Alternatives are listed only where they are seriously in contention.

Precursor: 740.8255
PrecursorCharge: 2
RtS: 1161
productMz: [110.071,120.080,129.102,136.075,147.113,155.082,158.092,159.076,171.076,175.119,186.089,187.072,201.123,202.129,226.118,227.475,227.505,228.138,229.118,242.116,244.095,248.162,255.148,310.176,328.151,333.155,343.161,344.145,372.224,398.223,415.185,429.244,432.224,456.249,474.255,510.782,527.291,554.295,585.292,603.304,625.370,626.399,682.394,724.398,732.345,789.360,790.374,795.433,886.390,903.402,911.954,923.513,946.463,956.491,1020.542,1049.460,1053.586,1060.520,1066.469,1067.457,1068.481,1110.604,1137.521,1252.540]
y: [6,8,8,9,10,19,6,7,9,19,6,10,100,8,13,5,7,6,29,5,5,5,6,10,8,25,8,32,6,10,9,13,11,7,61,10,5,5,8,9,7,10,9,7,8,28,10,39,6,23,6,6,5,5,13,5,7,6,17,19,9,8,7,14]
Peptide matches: {"DIN(+0.98)AYNGEEPTEK": 0.99}
Modified residues: deamidation on N3 | Molecular formula: C62H93N15O27 | Theoretical neutral mass: 1479.6365 Da | Precursor mass error: -0.1 ppm | Bonds covered: 9 of 12 | Residues whose order the peaks leave open: D1-I2, P10-E12
Matched peaks: 147.113: y1, 474.255: y4, 603.304: y5, 732.345: y6, 789.360: y7, 903.402: y8, 1066.469: y9, 1137.521: y10, 1252.540: y11, 229.118: b2, 344.145: b3, 415.185: b4, 129.102: y1-H2O, 456.249: y4-H2O, 585.292: y5-H2O, 886.390: y8-NH3, 1049.460: y9-NH3, 201.123: a2, 159.076: int(N(+0.98)A-CO), 187.072: int(N(+0.98)A), 328.151: int(EPT), 136.075: imm Y, 202.129: a2+i

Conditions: The sample derives from Bos taurus. Sample conditions: strain: Holstein; material: rumen epithelium. Proteins were digested with trypsin. The peptide ions were fragmented by HCD; the mass spectrometer was Q Exactive HF.